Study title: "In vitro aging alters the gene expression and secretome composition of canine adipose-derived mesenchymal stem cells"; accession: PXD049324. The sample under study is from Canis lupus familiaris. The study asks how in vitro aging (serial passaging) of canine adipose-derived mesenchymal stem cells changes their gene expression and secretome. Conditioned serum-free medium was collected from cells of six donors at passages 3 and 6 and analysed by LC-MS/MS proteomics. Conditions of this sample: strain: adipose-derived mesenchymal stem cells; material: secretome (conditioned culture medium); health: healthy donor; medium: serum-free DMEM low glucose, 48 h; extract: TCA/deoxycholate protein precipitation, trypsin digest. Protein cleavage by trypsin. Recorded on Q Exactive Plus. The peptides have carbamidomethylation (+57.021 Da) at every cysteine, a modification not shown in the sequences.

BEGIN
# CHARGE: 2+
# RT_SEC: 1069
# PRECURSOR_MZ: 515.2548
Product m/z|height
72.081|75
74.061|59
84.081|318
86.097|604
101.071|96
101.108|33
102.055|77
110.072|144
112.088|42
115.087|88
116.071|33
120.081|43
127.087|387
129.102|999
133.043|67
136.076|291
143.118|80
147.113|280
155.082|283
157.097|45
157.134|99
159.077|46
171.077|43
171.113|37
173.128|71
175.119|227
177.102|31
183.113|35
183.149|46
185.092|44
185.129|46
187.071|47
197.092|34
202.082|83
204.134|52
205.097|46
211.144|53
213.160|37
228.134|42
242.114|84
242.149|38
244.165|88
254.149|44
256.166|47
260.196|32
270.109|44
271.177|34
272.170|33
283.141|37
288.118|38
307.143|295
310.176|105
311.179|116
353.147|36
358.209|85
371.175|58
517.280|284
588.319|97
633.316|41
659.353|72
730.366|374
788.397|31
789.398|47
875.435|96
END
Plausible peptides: {"GPSEAAPICK": "confident"}
Modified residues: only the fixed ones
Formula: C43H72N12O15S
Precursor mass error: -1.0 ppm
Neutral mass: 1028.495 Da
Stretches of unproven order: G1-P2, P7-I8
Ion assignments: {"y1-H2O": 129.10, "Imm-L/I": 86.10, "a2": 127.09, "Imm-K-NH3": 84.08, "y2": 307.14, "y4": 517.28, "b2": 155.08, "y1": 147.11, "y5": 588.32, "y8": 875.44, "b3": 242.11, "Imm-E": 102.06, "y6": 659.35, "Imm-C(cam)": 133.04, "internal PIC": 371.18, "internal SEA-H2O": 270.11, "internal SEA": 288.12, "b4-H2O": 353.15, "Imm-K": 101.11, "y7": 788.40}